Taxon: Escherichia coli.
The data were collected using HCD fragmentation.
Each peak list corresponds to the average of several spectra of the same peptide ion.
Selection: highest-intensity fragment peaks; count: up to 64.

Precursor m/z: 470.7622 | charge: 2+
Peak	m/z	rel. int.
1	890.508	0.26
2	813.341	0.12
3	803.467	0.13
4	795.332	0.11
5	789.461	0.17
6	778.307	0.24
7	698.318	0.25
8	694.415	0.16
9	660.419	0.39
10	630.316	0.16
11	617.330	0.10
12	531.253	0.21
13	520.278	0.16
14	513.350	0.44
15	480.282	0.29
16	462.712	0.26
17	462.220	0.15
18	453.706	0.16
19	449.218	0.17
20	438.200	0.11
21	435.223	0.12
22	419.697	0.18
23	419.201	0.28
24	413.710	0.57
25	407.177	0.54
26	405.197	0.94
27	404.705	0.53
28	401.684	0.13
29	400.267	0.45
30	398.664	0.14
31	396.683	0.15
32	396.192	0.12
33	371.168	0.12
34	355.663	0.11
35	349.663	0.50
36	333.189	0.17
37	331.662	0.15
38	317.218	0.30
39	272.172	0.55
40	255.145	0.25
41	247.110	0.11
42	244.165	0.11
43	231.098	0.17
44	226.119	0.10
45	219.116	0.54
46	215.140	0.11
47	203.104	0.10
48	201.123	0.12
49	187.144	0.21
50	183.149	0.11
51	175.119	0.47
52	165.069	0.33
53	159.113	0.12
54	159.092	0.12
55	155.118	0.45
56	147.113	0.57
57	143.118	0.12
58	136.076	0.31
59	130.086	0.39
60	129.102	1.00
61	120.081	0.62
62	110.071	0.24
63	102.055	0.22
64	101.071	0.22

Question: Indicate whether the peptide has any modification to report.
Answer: Affirmative: oxidation on M1.

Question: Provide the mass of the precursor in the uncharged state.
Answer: Take the m/z, subtract 1.00728, multiply what remains by 2, and you get 939.510 Da.

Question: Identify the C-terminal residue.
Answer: The residue is lysine (K).

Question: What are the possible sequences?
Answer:
#1 M[Oxidation]VTLYGIK (99%)

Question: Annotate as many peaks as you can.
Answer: 147.113 = y1, 317.218 = y3, 480.282 = y4, 694.415 = y6, 247.110 = b2, 129.102 = y1-H2O, 130.086 = y1-NH3, 617.330 = b6-CH4SO, 219.116 = a2, 136.076 = imm(Y)

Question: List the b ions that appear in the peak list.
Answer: b2.

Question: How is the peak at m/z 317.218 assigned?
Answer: m/z 317.218, ion y3, the last 3 residues (GIK), charge 1+.

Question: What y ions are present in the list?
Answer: y1, y3, y4 and y6.